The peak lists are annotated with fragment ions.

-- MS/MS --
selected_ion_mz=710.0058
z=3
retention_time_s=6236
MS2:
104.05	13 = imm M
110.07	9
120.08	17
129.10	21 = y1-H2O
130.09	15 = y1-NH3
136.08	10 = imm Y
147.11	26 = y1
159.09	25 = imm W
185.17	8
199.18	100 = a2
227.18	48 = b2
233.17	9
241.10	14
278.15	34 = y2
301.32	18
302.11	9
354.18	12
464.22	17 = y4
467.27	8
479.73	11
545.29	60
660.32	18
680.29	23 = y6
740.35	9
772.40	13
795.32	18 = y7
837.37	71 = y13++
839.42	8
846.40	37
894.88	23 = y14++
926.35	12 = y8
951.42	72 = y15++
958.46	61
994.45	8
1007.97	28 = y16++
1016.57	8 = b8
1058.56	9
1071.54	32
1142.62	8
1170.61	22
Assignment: ILIDIREYWMDSEGEMK, high
PTMs: none
Molecular formula: C94H146N22O30S2
Calculated mass: 2127.0017 Da
Precursor error: -2.9 ppm
Intensity explained: 58%
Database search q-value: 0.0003
From protein: Activated RNA polymerase II transcriptional coactivator p15 (Sub1, P11031)
Protein positions: 81-97
Organism: Mus musculus

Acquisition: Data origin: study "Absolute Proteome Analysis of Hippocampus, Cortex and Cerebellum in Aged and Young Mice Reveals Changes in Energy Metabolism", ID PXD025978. The sample is from Mus musculus. Experimental condition: strain: C57BL/10J; extract: SDS lysate, MED FASP LysC and trypsin digest. Proteolysis: trypsin. Measured on Q Exactive HF (HCD).